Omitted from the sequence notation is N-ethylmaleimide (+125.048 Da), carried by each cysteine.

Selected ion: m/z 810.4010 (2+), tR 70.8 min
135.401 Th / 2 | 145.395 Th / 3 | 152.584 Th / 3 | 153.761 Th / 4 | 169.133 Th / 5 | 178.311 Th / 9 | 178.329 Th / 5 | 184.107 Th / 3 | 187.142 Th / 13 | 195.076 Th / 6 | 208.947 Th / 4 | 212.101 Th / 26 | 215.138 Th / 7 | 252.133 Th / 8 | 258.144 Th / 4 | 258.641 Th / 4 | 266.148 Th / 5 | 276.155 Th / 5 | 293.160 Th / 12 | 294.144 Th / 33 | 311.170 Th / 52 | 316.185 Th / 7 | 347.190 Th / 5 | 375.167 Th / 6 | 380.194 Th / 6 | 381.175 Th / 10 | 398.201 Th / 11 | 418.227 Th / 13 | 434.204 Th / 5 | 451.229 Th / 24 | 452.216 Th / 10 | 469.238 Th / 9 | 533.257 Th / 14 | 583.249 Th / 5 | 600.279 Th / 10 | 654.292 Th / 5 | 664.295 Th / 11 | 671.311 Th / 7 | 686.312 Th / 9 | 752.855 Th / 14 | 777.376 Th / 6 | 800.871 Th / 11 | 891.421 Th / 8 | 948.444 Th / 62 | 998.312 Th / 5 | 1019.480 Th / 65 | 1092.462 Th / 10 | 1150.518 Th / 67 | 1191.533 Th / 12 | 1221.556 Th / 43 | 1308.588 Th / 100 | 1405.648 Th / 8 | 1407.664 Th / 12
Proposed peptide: TITLVDYQPDVCK (high)
Modified residues: only the fixed ones
Molecular formula: C72H114N16O24S
Theoretical neutral mass: 1618.7913 Da
Error: -2.4 ppm
Explained intensity: 9%
Cleavages seen: 6 of 12
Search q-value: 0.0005
Observed mass: 1618.787 Da
Peak identities:
135.401 Th / 2 ? | 145.395 Th / 3 ? | 152.584 Th / 3 ? | 153.761 Th / 4 ? | 169.133 Th / 5 ? | 178.311 Th / 9 ? | 178.329 Th / 5 ? | 184.107 Th / 3 ? | 187.142 Th / 13 a2 | 195.076 Th / 6 ? | 208.947 Th / 4 ? | 212.101 Th / 26 ? | 215.138 Th / 7 b2 | 252.133 Th / 8 ? | 258.144 Th / 4 ? | 258.641 Th / 4 ? | 266.148 Th / 5 ? | 276.155 Th / 5 ? | 293.160 Th / 12 ? | 294.144 Th / 33 ? | 311.170 Th / 52 ? | 316.185 Th / 7 b3 | 347.190 Th / 5 ? | 375.167 Th / 6 y2 | 380.194 Th / 6 ? | 381.175 Th / 10 ? | 398.201 Th / 11 ? | 418.227 Th / 13 ? | 434.204 Th / 5 ? | 451.229 Th / 24 ? | 452.216 Th / 10 ? | 469.238 Th / 9 ? | 533.257 Th / 14 ? | 583.249 Th / 5 ? | 600.279 Th / 10 ? | 654.292 Th / 5 ? | 664.295 Th / 11 ? | 671.311 Th / 7 ? | 686.312 Th / 9 y5 | 752.855 Th / 14 ? | 777.376 Th / 6 ? | 800.871 Th / 11 ? | 891.421 Th / 8 ? | 948.444 Th / 62 ? | 998.312 Th / 5 ? | 1019.480 Th / 65 ? | 1092.462 Th / 10 y8 | 1150.518 Th / 67 ? | 1191.533 Th / 12 y9 | 1221.556 Th / 43 ? | 1308.588 Th / 100 ? | 1405.648 Th / 8 y11 | 1407.664 Th / 12 ?
Apparently also in the isolation window: NPVSAMAGNLMDAAEK, 2+, precursor 809.88. Ions: b2 at 212.101, y2 at 276.155, b3 at 311.170, y3 at 347.190, b4 at 398.201, y4 at 418.227, b5 at 469.238, y5 at 533.257, b6 at 600.279, y6 at 664.295, b7 at 671.311, y7 at 777.376, y8 at 891.421, y9 at 948.444, y10 at 1019.480, y11 at 1150.518, y12 at 1221.556, y13 at 1308.588

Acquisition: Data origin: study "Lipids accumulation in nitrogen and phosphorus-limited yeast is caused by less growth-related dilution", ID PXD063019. Organisms in this study: Yarrowia lipolytica and Rhodotorula toruloides. The protease used was trypsin. Fragmentation was carried out by HCD.